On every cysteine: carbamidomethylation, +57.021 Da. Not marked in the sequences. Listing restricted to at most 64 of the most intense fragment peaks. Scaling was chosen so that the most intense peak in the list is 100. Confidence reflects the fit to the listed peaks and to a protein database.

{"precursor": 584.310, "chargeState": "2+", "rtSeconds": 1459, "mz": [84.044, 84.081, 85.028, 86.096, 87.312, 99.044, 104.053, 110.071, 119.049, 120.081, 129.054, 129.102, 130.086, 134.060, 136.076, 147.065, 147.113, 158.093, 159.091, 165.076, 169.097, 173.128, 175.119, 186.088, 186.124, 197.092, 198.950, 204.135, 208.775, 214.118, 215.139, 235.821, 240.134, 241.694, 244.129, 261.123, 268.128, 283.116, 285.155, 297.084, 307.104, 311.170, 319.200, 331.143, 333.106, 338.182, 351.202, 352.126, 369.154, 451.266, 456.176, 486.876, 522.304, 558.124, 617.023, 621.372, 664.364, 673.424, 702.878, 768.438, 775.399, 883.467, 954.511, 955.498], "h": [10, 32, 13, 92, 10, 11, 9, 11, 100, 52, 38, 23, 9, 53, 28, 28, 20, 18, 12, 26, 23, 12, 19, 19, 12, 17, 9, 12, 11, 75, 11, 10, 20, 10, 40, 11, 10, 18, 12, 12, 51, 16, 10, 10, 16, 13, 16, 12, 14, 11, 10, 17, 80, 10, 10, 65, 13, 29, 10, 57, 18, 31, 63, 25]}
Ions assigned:
ion	m/z
y1	175.12
y2	338.18
y3	451.27
y4	522.30
y5	621.37
y6	768.44
y7	883.47
y8	954.51
b2	214.12
b3	285.16
y1-17	158.09
b2-17	197.09
b3-17	268.13
a2	186.12
internal NA	186.09
immonium L/I	86.10
immonium F	120.08
immonium Y	136.08
Top hit: VNADFVALYR
Confidence: 0.99
PTMs: none | Chemical formula: C54H82N14O15 | Calculated mass: 1166.6084 Da | Explained intensity: 43% | Cleavages seen: 8 of 9 | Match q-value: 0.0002 | Observed mass: 1166.605 Da

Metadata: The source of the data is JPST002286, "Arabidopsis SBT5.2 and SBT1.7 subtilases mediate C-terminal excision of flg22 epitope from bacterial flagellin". The study sought Arabidopsis apoplastic proteases that cleave bacterial flagellin at the C-terminus of the flg22 epitope. Proteins secreted into submerged culture medium were separated by native two-dimensional electrophoresis, active gel pieces were found with a fluorescence-quenching substrate and identified by in-gel digestion proteomics. Flagellin digests made with medium from wild-type and subtilase mutant plants were compared, and the leaf apoplast proteome was compared with the submerged culture medium proteome. Recorded for this sample: organism: Arabidopsis thaliana; strain: Columbia; material: native 2D gel piece of submerged culture medium; genotype: wild type; medium: B5 liquid medium with 1% sucrose; extract: in-gel Lys-C/trypsin digest. The peptides come from proteins digested with trypsin. Spectra were recorded on Q Exactive using HCD fragmentation.